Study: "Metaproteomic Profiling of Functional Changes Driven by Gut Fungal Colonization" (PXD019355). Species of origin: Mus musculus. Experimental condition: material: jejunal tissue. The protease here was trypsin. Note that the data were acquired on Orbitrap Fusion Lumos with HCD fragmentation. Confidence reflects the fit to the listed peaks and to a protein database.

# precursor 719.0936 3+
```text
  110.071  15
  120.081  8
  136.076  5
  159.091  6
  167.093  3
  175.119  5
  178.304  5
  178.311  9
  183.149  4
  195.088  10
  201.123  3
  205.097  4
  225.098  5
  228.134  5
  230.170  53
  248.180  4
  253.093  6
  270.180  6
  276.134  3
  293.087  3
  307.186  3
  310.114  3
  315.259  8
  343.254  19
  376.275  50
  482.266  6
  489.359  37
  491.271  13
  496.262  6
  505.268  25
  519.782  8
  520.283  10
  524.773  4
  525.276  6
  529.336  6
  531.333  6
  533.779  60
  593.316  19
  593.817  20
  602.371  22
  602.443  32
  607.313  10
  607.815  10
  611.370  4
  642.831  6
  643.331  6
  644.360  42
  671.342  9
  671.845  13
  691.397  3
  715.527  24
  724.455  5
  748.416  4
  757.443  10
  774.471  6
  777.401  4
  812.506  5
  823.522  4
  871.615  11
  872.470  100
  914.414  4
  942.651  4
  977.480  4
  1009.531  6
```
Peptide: [TMT6plex]-LWDLDHGFAGVILIK[TMT6plex] 99%
Modified residues: a TMT 6/10/11-plex tag on the N-terminus and a TMT 6/10/11-plex tag on K15
Molecular formula: C98[13C]8H165N21[15N]2O24
Monoisotopic mass: 2154.2607 Da
Error: -0.8 ppm
Explained intensity: 77%
From protein: F-actin-capping protein subunit beta (Capzb, P47757)
Residues: 121-135
Peptide ends: one end was not made by the enzyme
Order not shown by the fragments: none
Peaks accounted for: 376.275 -> y1 | 489.359 -> y2 | 602.443 -> y3 | 715.527 -> y4 | 871.615 -> y6 | 942.651 -> y7 | 343.254 -> b1 | 529.336 -> b2 | 644.360 -> b3 | 757.443 -> b4 | 872.470 -> b5 | 1009.531 -> b6 | 505.268 -> b6++ | 533.779 -> b7++ | 607.313 -> b8++ | 642.831 -> b9++ | 671.342 -> b10++ | 496.262 -> b6-H2O++ | 524.773 -> b7-H2O++ | 315.259 -> a1 | 167.093 -> internal HG-CO | 195.088 -> internal HG | 205.097 -> internal GF | 225.098 -> internal DH-CO | 228.134 -> internal AGV | 253.093 -> internal DH | 270.180 -> internal GVI | 276.134 -> internal GFA | 310.114 -> internal DHG | 110.071 -> immonium H | 120.081 -> immonium F | 159.091 -> immonium W | 230.170 -> tag ion | 525.276 -> b7-H2O++ isotope | 607.815 -> b8++ isotope | 643.331 -> b9++ isotope | 671.845 -> b10++ isotope